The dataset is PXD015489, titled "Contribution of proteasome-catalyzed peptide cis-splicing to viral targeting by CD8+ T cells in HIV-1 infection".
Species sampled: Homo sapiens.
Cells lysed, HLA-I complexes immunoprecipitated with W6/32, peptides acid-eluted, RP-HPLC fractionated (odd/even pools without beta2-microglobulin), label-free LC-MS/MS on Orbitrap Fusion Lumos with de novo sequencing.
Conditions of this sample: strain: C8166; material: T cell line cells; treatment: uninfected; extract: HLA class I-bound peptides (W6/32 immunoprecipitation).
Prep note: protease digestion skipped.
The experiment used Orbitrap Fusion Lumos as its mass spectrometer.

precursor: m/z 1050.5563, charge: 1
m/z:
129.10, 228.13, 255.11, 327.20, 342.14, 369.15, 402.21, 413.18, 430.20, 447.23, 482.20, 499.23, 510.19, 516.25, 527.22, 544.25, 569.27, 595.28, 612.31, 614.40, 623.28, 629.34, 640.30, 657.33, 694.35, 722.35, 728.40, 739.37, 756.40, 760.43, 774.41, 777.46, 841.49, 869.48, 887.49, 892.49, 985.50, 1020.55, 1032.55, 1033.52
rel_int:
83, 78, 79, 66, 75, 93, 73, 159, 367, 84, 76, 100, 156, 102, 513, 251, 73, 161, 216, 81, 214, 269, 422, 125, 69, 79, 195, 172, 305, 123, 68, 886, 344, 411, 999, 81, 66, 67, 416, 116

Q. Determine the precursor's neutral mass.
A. With 1.00728 as the proton mass, (m/z − 1.00728) × 1 = 1049.549 Da.

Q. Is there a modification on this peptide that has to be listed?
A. None.

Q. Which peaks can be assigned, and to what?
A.
777.46,y6
892.49,y7
430.20,b4
544.25,b5
657.33,b6
756.40,b7
869.48,b8
760.43,y6-NH3
413.18,b4-NH3
527.22,b5-NH3
640.30,b6-NH3
739.37,b7-NH3
402.21,a4
516.25,a5
629.34,a6
728.40,a7
841.49,a8
1032.55,parent-H2O
1033.52,parent-NH3
228.13,NI internal
327.20,NIV internal

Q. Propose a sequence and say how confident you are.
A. ASDRNIVLY
Certainty: 0.99

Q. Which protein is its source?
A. DDB1- and CUL4-associated factor 13 (DCAF13, Q9NV06), residues 216 to 224.

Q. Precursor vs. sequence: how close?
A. The calculated m/z comes out at 1050.5578, for an error of -1.5 ppm.

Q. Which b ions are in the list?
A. b4, b5, b6, b7 and b8.